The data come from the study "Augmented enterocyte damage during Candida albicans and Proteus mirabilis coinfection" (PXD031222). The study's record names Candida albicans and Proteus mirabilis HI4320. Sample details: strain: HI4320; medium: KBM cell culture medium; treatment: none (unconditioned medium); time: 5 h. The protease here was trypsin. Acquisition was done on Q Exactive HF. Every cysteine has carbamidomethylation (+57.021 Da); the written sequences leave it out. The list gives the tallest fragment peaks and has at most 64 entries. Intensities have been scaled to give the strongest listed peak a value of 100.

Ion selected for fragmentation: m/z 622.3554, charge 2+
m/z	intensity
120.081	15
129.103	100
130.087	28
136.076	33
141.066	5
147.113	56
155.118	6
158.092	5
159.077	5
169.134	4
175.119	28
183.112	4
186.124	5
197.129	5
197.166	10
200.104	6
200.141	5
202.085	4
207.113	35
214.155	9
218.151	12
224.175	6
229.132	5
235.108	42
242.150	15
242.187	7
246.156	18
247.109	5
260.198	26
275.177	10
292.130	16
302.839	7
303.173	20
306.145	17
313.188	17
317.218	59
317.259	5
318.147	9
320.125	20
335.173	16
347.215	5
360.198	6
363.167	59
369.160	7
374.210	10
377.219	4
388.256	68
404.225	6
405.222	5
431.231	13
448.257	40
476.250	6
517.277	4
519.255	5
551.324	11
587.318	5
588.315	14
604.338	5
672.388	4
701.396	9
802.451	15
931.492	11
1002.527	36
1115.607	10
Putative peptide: KLAETLAAAEAR, 99%
Molecular formula: C53H94N16O18
Precursor error: +2.4 ppm
Explained intensity: 16%
Cleavages seen: 9 of 11
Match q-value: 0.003
From protein: Large ribosomal subunit protein bL9 (rplI, B4F278)
Protein positions: 57-68
Precursor neutral mass: 1242.696 Da
Stretches of unproven order: A8-E10
Interpreted peaks: 158.092 -> y1-NH3+, 175.119 -> y1+, 224.175 -> b2-H2O+, 229.132 -> y2-NH3+, 242.187 -> b2+, 246.156 -> y2+, 517.277 -> y5+, 588.315 -> y6+, 701.396 -> y7+, 802.451 -> y8+, 931.492 -> y9+, 1002.527 -> y10+, 1115.607 -> y11+